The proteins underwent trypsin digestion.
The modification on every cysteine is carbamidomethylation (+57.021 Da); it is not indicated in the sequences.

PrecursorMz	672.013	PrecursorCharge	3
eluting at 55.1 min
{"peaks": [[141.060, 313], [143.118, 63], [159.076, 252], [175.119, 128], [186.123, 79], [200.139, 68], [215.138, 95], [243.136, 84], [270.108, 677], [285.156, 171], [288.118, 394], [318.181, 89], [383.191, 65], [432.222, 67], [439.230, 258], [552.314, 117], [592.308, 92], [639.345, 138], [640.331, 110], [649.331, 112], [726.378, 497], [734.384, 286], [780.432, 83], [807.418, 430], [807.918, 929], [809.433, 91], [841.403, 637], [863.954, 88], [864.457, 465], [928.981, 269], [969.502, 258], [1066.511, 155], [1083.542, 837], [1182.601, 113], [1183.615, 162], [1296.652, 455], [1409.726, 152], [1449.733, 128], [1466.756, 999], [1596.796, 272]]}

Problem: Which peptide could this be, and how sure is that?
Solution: GTELFGLNVNKDSSITYR, 99%

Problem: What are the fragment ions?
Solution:
y13 1466.756
y9 1083.542
b3-H2O 270.108
y7 841.403
y6 726.378
y11 1296.652
y14++ 807.418
b3 288.118
y14-NH3 1596.796
y8 969.502
y3 439.230
b2 159.076
int. GLN 285.156
y9-NH3 1066.511
y12 1409.726
y5 639.345
y1 175.119
y13-NH3 1449.733
y4 552.314
y10 1182.601
int. IT 215.138
int. LFG 318.181
y15++ 863.954
int. FGLN 432.222
b4-H2O 383.191

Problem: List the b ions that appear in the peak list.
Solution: b2 and b3.

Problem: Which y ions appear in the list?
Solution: y1, y3, y4, y5, y6, y7, y8, y9, y10, y11, y12, y13, y14 and y15.

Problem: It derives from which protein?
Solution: 1,4-alpha-glucan-branching enzyme (SMACR_04163, A0A8S8ZS78), residues 72 to 89.

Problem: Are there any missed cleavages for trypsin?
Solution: Yes: after K11 (1 in all).